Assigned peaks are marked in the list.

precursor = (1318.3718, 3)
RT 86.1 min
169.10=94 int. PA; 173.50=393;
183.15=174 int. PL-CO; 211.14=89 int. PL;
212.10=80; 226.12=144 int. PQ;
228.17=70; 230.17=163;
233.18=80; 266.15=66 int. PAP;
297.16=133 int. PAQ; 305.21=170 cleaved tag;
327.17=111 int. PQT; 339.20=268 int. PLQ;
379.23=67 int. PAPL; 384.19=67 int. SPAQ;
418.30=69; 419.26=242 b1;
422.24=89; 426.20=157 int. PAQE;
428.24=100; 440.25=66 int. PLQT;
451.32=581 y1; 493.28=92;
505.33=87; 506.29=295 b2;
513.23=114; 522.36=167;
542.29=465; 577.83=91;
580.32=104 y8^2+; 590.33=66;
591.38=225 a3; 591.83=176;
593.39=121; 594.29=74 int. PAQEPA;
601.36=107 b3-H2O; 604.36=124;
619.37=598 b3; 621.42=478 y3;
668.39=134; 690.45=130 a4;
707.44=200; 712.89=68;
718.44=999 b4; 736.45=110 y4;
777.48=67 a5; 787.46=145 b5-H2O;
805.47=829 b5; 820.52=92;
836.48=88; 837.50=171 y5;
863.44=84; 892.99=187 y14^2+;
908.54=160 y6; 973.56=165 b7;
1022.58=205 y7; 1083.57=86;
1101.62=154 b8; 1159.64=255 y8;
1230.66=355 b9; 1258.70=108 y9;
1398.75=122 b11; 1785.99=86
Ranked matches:
1) [TMTpro]-NSLVSPAQEPAPLQTAMEPQTTVVHNATDGIK[TMTpro]: secure, 99%
Molecular formula: C159[13C]14H284N42[15N]4O56S; Calculated mass: 3952.0861 Da; Explained intensity: 71%; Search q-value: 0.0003; Source protein: calcium/calmodulin-dependent protein kinase (Camk2g, A0A8I5ZX06); Location: 380-411

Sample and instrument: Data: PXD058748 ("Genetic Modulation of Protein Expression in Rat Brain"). Sampled organism(s): Rattus norvegicus. The sample: material: whole brain. Digestion of the proteins employed trypsin. MS2 spectra: HCD, acquired on Orbitrap Fusion.